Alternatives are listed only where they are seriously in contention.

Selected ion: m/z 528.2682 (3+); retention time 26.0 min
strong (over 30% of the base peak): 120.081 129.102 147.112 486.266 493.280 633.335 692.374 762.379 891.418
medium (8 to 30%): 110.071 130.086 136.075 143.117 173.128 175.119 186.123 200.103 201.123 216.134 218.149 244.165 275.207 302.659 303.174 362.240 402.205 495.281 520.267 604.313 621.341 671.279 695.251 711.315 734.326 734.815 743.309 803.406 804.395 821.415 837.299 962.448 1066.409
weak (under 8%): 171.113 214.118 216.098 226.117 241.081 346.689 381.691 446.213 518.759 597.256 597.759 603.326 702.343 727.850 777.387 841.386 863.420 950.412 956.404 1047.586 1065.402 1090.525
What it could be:
1) LRTDFEEAQMSKK (high)
Explained intensity: 68% | Cleavages seen: 10 of 12
Peak identities: 120.08: imm(F); 129.10: y1-H2O; 130.09: y1-NH3; 147.11: y1; 186.12: b3²⁺; 200.10: int AQ; 216.13: int SK; 275.21: y2; 302.66: y5-NH3²⁺; 346.69: y6²⁺; 362.24: y3; 381.69: b6²⁺; 402.21: y7-H2O²⁺; 446.21: b7²⁺; 486.27: b4; 493.28: y4; 603.33: y5-H2O; 604.31: y5-NH3; 621.34: y5; 633.34: b5; 692.37: y6; 762.38: b6; 803.41: y7-H2O; 804.40: y7-NH3; 821.42: y7; 863.42: a7; 891.42: b7; 962.45: b8; 1090.53: b9

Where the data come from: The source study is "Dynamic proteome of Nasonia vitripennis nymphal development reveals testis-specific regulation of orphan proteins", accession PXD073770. Derived from Nasonia vitripennis. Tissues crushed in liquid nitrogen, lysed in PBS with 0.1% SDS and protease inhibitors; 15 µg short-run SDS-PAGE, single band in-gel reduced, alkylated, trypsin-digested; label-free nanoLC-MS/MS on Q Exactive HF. The protease here was trypsin. The data come from Q Exactive HF.